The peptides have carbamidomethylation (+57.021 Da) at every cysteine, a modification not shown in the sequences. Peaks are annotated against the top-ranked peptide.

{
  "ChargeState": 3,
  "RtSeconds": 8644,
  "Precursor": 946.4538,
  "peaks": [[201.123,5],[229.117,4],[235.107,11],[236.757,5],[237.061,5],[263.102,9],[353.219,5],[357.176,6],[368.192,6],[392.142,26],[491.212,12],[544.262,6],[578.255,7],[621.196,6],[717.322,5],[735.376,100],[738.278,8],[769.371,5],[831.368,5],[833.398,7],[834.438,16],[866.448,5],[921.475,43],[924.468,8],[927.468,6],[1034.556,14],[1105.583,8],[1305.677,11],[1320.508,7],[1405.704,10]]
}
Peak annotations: [(735.376, "y7"), (368.192, "y7^2"), (834.438, "y8 +V"), (921.475, "y9 +S"), (1034.556, "y10 +L"), (1105.583, "y11 +A"), (1305.677, "y13 +EA"), (263.102, "b2 +DF"), (392.142, "b3 +E"), (491.212, "b4 +V"), (738.278, "b6 +SC"), (235.107, "a2"), (201.123, "int LS"), (229.117, "int EV"), (353.219, "int VPGV"), (357.176, "int LDQ")]
Likeliest peptide: DFEVSCPELDQLVEAALSVPGVYGSR
Confidence in the match: 0.90
Calculated mass: 2836.3589 Da
Precursor error: -6.8 ppm
Matched intensity: 77%
Termini: one end was not made by the enzyme
Order not fixed by the main ion series: D1-F2, S5-C6, P7-V13, E14-A15, P20-R26

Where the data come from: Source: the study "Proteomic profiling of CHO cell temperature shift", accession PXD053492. Sample species: Cricetulus griseus. The study asks how lowering culture temperature changes the proteome of a monoclonal antibody-producing CHO-K1 cell line. Shake-flask cultures were grown at 37 °C, and after 48 h some flasks were shifted to 31 °C while the others stayed at 37 °C. Cells were sampled for label-free LC-MS/MS proteomics. Sample details: strain: CHO-K1 (monoclonal antibody producing); material: cells; medium: SFM-II; treatment: temperature shift to 31 °C. The enzyme used for digestion was trypsin. The spectra come from Orbitrap Eclipse, and fragmentation was by HCD.